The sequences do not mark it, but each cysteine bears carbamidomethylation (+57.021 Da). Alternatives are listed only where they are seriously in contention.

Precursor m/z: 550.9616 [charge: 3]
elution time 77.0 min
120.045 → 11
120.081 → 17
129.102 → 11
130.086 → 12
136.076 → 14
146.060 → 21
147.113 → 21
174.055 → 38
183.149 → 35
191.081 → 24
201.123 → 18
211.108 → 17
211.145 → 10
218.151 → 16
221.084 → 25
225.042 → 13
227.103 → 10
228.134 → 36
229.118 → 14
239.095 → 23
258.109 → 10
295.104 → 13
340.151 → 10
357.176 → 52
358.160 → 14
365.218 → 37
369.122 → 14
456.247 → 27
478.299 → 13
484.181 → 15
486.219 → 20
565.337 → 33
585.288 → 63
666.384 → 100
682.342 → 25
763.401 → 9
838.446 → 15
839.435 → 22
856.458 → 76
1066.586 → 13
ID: VQEVEPIW[Trp->Kynurenin]TSIFAK
Est. probability: 90%
Mods: oxidation to kynurenine on W8
Share of listed intensity explained: 77%
Protein: Large ribosomal subunit protein P1 (AO090001000485, Q2UN68)
Location: 36-49
Taxon: Aspergillus oryzae
Order taken from the database: V1-Q2
Identified fragments:
| m/z | ion |
|---|---|
| 120.081 | imm(F) |
| 129.102 | y1-H2O |
| 130.086 | y1-NH3 |
| 147.113 | y1 |
| 183.149 | int PI-CO |
| 201.123 | y2-NH3 |
| 211.108 | b2-NH3 |
| 211.145 | int PI |
| 218.151 | y2 |
| 227.103 | int EP |
| 228.134 | b2 |
| 229.118 | int EV |
| 258.109 | int QE |
| 340.151 | b3-NH3 |
| 357.176 | b3 |
| 358.160 | int EVE |
| 365.218 | y3 |
| 456.247 | b4 |
| 478.299 | y4 |
| 486.219 | int QEVE |
| 565.337 | y5 |
| 585.288 | b5 |
| 666.384 | y6 |
| 682.342 | b6 |
| 838.446 | y7-H2O |
| 839.435 | y7-NH3 |
| 856.458 | y7 |
| 1066.586 | y9 |

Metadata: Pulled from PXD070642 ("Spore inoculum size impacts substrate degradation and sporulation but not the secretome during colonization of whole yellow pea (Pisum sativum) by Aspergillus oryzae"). The study covers Lathyrus oleraceus and Aspergillus oryzae RIB40. Experimental condition: material: aqueous extract of colonized pea; time: 7 days; medium: whole yellow pea (solid-state fermentation). Proteins were subjected to digestion with trypsin. Acquisition was done on Orbitrap Exploris 480.